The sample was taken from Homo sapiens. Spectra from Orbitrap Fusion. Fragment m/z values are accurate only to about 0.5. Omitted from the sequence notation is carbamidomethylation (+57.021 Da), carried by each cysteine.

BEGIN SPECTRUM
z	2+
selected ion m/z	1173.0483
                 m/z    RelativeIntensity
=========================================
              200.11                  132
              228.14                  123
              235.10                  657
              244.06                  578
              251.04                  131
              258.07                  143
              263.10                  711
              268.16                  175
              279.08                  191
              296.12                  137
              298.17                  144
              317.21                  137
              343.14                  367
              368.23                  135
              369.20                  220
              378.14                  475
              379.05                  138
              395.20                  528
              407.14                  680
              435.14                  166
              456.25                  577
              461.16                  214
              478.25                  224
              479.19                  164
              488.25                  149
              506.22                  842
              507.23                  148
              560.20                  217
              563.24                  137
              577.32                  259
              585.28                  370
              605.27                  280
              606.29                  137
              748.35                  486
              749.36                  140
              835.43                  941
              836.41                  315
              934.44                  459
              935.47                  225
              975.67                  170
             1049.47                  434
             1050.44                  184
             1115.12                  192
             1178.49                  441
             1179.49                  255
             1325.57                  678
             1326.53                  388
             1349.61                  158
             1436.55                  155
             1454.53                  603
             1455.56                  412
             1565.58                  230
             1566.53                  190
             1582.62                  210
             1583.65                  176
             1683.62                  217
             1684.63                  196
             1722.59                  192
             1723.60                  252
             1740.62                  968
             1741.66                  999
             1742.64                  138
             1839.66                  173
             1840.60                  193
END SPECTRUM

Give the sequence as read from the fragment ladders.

The uncharged mass of the precursor at m/z 1173.0483 (2+) is 2344.082 Da.

Series: y; read from: C-terminus; start: water plus a proton (19.018):
y? 268.16: +249.14 = a gap, left open
y? 369.20: +101.04 = T
y? 456.25: +87.05 = S
y? 585.28: +129.03 = E
y? 748.35: +163.07 = Y
y? 835.43: +87.08 = S
y? 934.44: +99.01 = V
y? 1049.47: +115.03 = D
y? 1178.49: +129.02 = E
y? 1325.57: +147.08 = F
y? 1454.53: +128.96 = E
y? 1582.62: +128.09 = K/Q
y? 1683.62: +101.00 = T
y? 1740.62: +57.00 = G
Last y ion to MH+: 604.47 = a gap, left open

b series from the N-terminal end, starting value H+ (1.007):
b2 263.10: +262.09 = a gap that may be D + F, or D + M(+15.99), or M + M, or V + Y (this step gives no order)
b3 378.14: +115.04 = D
b4 506.22: +128.08 = K/Q
b5 605.27: +99.05 = V

Putting the steps together: (262.09 Da)D(K/Q)VGT(K/Q)EFEDVSYEST(249.14 Da). This is not a full sequence.

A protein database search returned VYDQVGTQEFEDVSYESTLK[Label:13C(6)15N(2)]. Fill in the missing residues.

The gap of 262.09 is VY, calculated 262.132.
The gap of 249.14 is LK[Label:13C(6)15N(2)], calculated 249.193.
Total: 2344.084 Da calculated, 2344.082 Da from the precursor.

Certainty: 99%
Explained peaks: y15 isotope at 1741.66 | y15 at 1740.62 | y7 at 835.43 | b4 at 506.22 | b2 at 263.10 | y11 at 1325.57 | a2 at 235.10 | y12 at 1454.53 | y4 at 456.25 | y6 at 748.35 | b3 at 378.14 | y8 at 934.44 | y10 at 1178.49 | y9 at 1049.47 | y12 isotope at 1455.56 | y11 isotope at 1326.53 | y5 at 585.28 | y7 isotope at 836.41 | b5 at 605.27 | a5 at 577.32 | y10 isotope at 1179.49 | y13-NH3 at 1565.58 | y8 isotope at 935.47 | a4 at 478.25 | y3 at 369.20 | y14 at 1683.62 | y13 at 1582.62 | y14 isotope at 1684.63 | y13-NH3 isotope at 1566.53 | y9 isotope at 1050.44 | y13 isotope at 1583.65 | y2 at 268.16 | y17-H2O++ at 975.67 | y12-H2O at 1436.55 | b4-H2O at 488.25 | b4 isotope at 507.23 | y6 isotope at 749.36 | b3 isotope at 379.05 | b5 isotope at 606.29